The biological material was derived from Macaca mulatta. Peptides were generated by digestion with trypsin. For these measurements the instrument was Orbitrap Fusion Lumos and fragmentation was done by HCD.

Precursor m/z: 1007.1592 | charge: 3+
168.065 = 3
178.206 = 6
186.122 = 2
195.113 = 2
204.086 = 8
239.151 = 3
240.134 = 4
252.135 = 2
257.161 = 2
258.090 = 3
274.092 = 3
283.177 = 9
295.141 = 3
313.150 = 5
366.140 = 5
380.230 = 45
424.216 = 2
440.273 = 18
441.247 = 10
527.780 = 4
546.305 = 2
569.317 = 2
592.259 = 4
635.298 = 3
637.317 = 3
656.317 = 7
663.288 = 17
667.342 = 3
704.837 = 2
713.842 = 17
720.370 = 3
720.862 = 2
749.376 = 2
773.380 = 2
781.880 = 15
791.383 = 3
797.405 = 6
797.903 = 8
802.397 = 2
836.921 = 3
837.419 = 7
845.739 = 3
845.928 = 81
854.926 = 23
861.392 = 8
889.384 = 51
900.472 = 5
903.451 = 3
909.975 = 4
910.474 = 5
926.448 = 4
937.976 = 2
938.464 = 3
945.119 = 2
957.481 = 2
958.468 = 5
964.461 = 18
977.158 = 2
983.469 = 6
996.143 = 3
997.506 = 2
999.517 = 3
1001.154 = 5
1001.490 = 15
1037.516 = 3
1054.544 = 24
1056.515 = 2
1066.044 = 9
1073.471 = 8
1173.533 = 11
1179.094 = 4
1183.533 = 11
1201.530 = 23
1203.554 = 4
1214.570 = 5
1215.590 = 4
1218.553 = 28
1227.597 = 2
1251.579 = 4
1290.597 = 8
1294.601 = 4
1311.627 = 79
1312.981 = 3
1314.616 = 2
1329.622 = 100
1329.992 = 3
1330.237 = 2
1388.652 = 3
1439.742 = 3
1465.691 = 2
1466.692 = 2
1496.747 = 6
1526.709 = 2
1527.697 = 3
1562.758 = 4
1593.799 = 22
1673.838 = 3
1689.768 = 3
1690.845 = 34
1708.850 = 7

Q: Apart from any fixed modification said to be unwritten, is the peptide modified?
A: Yes, specifically carbamidomethylation on C4 and carbamidomethylation on C18.

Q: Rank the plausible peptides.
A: SRTC[Carbamidomethyl]SAPEPSQKPPGKPC[Carbamidomethyl]PGPAYEHRK
Confidence: confident

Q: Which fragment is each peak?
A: 186.12 int GK | 195.11 int PP | 252.14 int PPG | 257.16 int QK | 258.09 int PC[Carbamidomethyl] | 283.18 int PGK | 295.14 int PSQ-18 | 313.15 int PSQ | 380.23 int KPPG | 440.27 y3 | 441.25 int PSQK | 527.78 y9^2 | 569.32 y4 | 592.26 b5 | 635.30 a6 | 637.32 int PPGKPC[Carbamidomethyl] | 656.32 y11^2 | 663.29 b6 | 667.34 int PEPSQK | 704.84 b13-18^2 | 713.84 b13^2 | 720.37 y12^2 | 781.88 b15-18^2 | 797.41 y14^2 | 797.90 y14^2 M+1 | 836.92 y15-18^2 | 837.42 y15-17^2 | 845.93 y15^2 | 854.93 b16^2 | 861.39 a8 | 889.38 b8 | 900.47 y7 | 903.45 b17^2 | 909.98 y16^2 | 910.47 y16^2 M+1 | 957.48 y8 | 983.47 b18^2 | 1001.15 precursor-18^3 | 1001.49 precursor-17^3 | 1037.52 y9-17 | 1054.54 y9 | 1066.04 y19^2 | 1073.47 b10 | 1173.53 a11 | 1179.09 y21^2 | 1201.53 b11 | 1214.57 y10 | 1290.60 b24^2 | 1294.60 y11-17 | 1311.63 y11 | 1329.62 b12 | 1388.65 y25^2 | 1496.75 y13 | 1562.76 b15-18 | 1593.80 y14 | 1673.84 y15-17 | 1690.85 y15 | 1708.85 b16

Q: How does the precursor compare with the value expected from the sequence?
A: Theoretical m/z 1007.1590; mass error +0.2 ppm.